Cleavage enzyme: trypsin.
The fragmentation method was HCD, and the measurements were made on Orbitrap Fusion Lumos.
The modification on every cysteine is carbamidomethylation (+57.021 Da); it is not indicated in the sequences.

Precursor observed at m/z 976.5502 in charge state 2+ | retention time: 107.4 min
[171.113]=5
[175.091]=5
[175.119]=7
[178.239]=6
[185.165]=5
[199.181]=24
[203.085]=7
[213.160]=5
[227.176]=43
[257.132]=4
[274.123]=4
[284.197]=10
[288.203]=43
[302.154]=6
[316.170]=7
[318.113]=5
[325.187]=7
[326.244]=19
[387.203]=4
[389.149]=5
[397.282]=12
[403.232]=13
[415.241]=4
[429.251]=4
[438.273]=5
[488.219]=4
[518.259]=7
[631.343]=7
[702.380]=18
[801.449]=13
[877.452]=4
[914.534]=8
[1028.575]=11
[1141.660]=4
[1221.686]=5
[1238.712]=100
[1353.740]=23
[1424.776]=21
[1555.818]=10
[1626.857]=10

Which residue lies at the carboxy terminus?
Arginine, written R.

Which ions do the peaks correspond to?
mz,ion
175.119,y_1 +R
288.203,y_2 +L
403.232,y_3 +D
518.259,y_4 +D
631.343,y_5 +L
702.380,y_6 +A
801.449,y_7 +V
914.534,y_8 +L
1028.575,y_9 +N
1141.660,y_10 +L
1238.712,y_11 +P
1353.740,y_12 +D
1424.776,y_13 +A
1555.818,y_14 +M
1626.857,y_15 +A
227.176,b_2 +LL
326.244,b_3 +V
397.282,b_4 +A
1221.686,y_11-NH3
199.181,a_2
171.113,VA internal
175.091,AM-CO internal
185.165,LV-CO internal
203.085,AM internal
213.160,LV internal
274.123,AMA internal
284.197,LVA internal
302.154,VAM internal
318.113,MAD internal
325.187,PLN internal
389.149,AMAD internal
415.241,LVAM internal
438.273,PLNL internal

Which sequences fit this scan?
LLVAMADPLNLVALDDLR 99%

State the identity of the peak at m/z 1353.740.
Identity of m/z 1353.740: y_12 - the last 12 residues (DPLNLVALDDLR), charge 1+.

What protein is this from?
Type II secretion system protein E (GspE) (Moth_1554, Q2RI76), residues 99 to 116; the same sequence is also encoded elsewhere (other genes: 1).